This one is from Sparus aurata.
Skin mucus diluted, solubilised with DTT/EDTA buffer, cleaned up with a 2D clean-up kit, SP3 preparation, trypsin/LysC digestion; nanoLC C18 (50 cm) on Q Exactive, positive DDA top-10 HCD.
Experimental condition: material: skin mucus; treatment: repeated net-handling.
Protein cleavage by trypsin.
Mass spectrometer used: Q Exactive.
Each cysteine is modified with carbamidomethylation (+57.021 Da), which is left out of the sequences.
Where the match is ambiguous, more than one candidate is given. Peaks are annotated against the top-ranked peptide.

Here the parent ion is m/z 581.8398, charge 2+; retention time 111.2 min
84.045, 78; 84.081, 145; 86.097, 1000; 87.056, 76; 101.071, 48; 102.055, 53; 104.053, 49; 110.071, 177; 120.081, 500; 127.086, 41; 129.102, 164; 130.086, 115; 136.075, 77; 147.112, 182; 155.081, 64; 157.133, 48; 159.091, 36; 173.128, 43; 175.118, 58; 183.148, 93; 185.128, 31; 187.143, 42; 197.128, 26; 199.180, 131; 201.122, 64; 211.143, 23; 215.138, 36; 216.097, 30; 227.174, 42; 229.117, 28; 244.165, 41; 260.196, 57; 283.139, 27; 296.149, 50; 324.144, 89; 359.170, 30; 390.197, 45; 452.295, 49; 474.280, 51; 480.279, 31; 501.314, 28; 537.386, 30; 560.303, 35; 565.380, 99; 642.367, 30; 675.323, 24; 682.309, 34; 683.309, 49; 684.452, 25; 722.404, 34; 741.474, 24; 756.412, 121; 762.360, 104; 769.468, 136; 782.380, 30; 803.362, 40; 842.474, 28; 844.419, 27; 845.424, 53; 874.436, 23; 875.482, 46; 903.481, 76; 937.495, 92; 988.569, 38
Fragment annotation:
147.112	y1
260.196	y2
474.280	b4
642.367	b6
756.412	b7
903.481	b8
129.102	y1-H2O
130.086	y1-NH3
875.482	a8
283.139	internal-PAN
84.081	immonium K-NH3
86.097	immonium L/I
87.056	immonium N
120.081	immonium F
Call: RGIFPANFIK, probability 99%
Modifications: none
Monoisotopic mass: 1161.6659 Da
Mass error: -0.7 ppm
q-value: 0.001
From protein: SH3 domain containing 21 (sh3d21, A0A671XES5)
Position in protein: 45-54
Organism: Sparus aurata
Order taken from the database: R1-F4, P5-A6